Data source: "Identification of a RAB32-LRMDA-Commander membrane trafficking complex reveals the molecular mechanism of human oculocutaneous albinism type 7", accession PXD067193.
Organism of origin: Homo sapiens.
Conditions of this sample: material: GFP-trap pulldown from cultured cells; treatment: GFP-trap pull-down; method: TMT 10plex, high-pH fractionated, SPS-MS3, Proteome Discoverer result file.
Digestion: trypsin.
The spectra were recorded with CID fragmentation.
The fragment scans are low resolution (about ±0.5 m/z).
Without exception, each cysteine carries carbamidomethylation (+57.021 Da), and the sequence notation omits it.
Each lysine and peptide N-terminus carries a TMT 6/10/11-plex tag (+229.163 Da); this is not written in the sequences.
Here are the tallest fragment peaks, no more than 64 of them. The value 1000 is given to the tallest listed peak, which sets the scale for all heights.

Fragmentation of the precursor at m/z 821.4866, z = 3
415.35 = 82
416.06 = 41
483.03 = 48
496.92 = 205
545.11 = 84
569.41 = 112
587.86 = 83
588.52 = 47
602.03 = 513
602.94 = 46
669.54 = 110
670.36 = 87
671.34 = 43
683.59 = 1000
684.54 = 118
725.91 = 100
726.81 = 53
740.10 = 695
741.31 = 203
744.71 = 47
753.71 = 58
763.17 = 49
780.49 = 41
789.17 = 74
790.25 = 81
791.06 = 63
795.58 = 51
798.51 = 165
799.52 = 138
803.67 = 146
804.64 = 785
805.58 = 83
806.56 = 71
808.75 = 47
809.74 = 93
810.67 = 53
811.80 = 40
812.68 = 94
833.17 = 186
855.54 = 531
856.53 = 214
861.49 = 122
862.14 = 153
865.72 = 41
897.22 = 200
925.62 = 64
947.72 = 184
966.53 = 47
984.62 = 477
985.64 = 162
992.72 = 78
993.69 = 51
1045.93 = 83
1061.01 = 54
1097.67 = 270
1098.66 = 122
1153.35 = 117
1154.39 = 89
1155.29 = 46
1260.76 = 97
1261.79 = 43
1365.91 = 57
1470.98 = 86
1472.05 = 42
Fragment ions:
b3++	415.35
b4++	496.92
y5	569.41
b6++	602.03
b7++	683.59
b8++	740.10
y8-H2O	780.49
b9-H2O++	795.58
y8	798.51
b9++	804.64
b10++	833.17
y9	855.54
y9 isotope	856.53
b11++	861.49
b12++	897.22
b13++	947.72
y10-H2O	966.53
y10	984.62
y10 isotope	985.64
b4	992.72
b4 isotope	993.69
b15++	1045.93
y11	1097.67
y11 isotope	1098.66
y12	1260.76
y12 isotope	1261.79
b7	1365.91
y14	1470.98
y14 isotope	1472.05
Rank 1: IKEYPLYIEGGATPVVVR
Confidence: 99%
Modified residues: only the fixed ones
Monoisotopic mass: 2461.4350 Da
Backbone bonds with an ion: 11 of 17
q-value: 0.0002
Protein: FERM domain-containing protein 4A (FRMD4A, Q9P2Q2)
Position in protein: 834-851
Taxon: Homo sapiens
Residues the ladder does not order: I1-E3, P5-L6, P14-V15, V16-R18